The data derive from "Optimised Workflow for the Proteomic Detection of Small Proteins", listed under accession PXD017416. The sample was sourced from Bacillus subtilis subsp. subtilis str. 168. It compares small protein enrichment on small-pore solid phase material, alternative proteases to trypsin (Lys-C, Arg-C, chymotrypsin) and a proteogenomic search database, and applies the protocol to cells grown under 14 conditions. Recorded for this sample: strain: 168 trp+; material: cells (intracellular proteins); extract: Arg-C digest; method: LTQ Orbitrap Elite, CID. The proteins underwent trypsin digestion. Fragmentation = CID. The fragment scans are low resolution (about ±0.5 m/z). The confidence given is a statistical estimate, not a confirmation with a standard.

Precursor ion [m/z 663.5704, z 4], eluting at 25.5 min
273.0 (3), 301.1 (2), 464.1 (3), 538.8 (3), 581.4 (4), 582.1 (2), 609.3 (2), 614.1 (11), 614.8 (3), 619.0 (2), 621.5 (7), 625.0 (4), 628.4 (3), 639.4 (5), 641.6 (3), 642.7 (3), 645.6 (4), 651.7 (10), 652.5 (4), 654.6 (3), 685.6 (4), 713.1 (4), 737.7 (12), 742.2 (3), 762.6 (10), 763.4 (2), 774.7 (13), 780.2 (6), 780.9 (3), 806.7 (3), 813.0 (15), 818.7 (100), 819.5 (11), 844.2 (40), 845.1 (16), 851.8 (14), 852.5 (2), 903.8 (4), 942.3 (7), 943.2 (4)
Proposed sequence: VVDQSNHEEMLKYNLRDNYAGR
Confidence in the match: 99%
Next best: none found
PTMs: none
Molecular formula: C112H175N35O38S
Intensity explained: 47%
Source protein: Stress response protein SCP2 (yceC, P81100)
Protein positions: 141-162
Species: Bacillus subtilis
Residues whose order the peaks leave open: D3-Q4, S5-M10, L11-N14, L15-R22
Assigned peaks: 737.7 [y18+++], 742.2 [y12++], 818.7 [y20+++], 844.2 [b14++], 851.8 [y21+++]